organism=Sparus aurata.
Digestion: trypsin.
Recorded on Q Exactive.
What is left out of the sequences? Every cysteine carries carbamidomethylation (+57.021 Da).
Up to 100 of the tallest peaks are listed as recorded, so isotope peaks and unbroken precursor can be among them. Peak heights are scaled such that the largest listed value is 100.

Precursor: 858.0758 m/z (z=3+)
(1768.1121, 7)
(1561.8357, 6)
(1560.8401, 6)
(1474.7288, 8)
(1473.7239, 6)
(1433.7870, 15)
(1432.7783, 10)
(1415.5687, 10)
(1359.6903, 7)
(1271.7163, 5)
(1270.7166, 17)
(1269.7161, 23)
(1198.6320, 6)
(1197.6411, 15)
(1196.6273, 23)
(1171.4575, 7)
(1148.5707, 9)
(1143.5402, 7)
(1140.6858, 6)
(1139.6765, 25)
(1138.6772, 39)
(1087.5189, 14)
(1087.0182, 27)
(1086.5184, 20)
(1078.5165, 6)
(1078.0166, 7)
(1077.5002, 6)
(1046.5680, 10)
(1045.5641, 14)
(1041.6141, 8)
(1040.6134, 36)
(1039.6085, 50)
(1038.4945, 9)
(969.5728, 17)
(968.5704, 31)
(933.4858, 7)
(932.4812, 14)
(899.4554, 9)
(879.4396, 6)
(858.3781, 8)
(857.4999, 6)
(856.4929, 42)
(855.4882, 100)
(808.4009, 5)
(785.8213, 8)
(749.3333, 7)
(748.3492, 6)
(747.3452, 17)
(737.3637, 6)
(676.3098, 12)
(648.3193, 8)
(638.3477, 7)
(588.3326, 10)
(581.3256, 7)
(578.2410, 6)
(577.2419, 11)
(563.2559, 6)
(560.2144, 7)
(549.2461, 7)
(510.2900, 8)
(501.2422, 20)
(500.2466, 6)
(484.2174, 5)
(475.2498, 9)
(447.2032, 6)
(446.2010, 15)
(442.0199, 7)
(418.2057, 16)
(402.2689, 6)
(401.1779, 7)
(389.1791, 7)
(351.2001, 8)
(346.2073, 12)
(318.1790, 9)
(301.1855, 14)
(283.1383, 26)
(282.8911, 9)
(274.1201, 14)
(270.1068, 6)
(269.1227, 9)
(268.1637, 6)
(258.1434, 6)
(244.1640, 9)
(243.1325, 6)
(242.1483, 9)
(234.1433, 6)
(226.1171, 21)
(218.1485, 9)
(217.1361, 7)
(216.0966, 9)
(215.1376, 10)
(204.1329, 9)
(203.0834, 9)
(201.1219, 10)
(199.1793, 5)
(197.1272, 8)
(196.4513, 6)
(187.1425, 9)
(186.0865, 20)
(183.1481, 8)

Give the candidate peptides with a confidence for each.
{"NATNPTAEYHNYPSINFSSLFGK": "99%"}

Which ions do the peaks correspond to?
b2 186.0865, y2 204.1329, b3-H2O 269.1227, b3-NH3 270.1068, y3 351.2001, b4 401.1779, y6 638.3477, y13++ 737.3637, y8 899.4554, y19-H2O++ 1077.5002, y19-NH3++ 1078.0166, y19-NH3++ isotope 1078.5165, y19++ 1086.5184, y19++ isotope 1087.0182, y19++ 2nd isotope 1087.5189, y20++ 1143.5402, y11 1196.6273, y11 isotope 1197.6411, y12 1359.6903, y13 1473.7239, y13 isotope 1474.7288

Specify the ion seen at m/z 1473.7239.
Ion: y13. m/z: 1473.7239. Corresponds to the last 13 residues (NYPSINFSSLFGK), charge 1+.

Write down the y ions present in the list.
y2, y3, y6, y8, y11, y12, y13, y19 and y20.

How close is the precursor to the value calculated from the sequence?
The computed m/z is 858.0749; the error is therefore +1.0 ppm.